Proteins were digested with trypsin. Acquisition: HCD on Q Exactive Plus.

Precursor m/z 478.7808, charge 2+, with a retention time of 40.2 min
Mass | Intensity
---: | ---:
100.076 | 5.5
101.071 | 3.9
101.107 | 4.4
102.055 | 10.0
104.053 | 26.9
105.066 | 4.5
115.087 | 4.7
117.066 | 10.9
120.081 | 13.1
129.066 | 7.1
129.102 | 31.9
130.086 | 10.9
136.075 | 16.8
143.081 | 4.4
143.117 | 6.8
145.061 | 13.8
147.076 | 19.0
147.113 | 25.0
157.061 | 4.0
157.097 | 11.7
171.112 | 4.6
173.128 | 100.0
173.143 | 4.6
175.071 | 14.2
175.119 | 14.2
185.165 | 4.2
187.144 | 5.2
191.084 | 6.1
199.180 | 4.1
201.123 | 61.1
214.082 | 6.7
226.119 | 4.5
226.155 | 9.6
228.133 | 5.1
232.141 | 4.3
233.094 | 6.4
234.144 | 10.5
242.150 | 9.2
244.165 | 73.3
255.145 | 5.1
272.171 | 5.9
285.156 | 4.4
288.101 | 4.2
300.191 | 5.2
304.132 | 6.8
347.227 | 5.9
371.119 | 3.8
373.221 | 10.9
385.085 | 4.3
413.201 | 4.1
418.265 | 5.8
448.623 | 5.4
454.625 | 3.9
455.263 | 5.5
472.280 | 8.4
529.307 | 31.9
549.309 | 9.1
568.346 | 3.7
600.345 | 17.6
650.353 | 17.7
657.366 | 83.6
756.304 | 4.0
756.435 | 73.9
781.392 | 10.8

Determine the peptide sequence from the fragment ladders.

Neutral precursor mass: 955.547 Da, from m/z 478.7808 at charge 2+.

y series from the C-terminal end, starting value H2O + H+ (19.018):
y1 175.119: +156.101 = R
y2 272.171: +97.052 = P
y3 373.221: +101.050 = T
y? 529.307: +156.086 = a gap that could be R, or G + V
y? 600.345: +71.038 = A
y? 657.366: +57.021 = G
y? 756.435: +99.069 = V
Last y ion to MH+: 200.12 = a gap that could be L/I + S, or T + V

b series from the N-terminal end, starting value H+ (1.007):
b2 201.123: +200.116 = a gap that could be L/I + S, or T + V
b3 300.191: +99.068 = V

Partial sequence: {200.116}VGA{156.086}TPR.

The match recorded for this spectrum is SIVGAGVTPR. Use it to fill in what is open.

SI accounts for the 200.116 gap (calc. 200.116).
GV accounts for the 156.086 gap (calc. 156.090).
Calculated mass 955.545 Da; observed 955.547 Da.

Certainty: high
Assignments:
101.071: internal GA-28
129.066: internal GA
129.102: internal VG-28
157.097: internal VG
173.128: a2
175.119: y1
201.123: b2
228.133: internal VGA
255.145: y2-17
272.171: y2
285.156: internal VGAG
300.191: b3
373.221: y3
455.263: y4-17
529.307: y5
600.345: y6
657.366: y7
756.435: y8
Apparently also in the isolation window: SSMTMALSK, 2+, precursor 478.23. Ions: y1 147.113, b2 175.071, y2 234.144, y3 347.227, y4 418.265, y5 549.309, y6 650.353, y7 781.392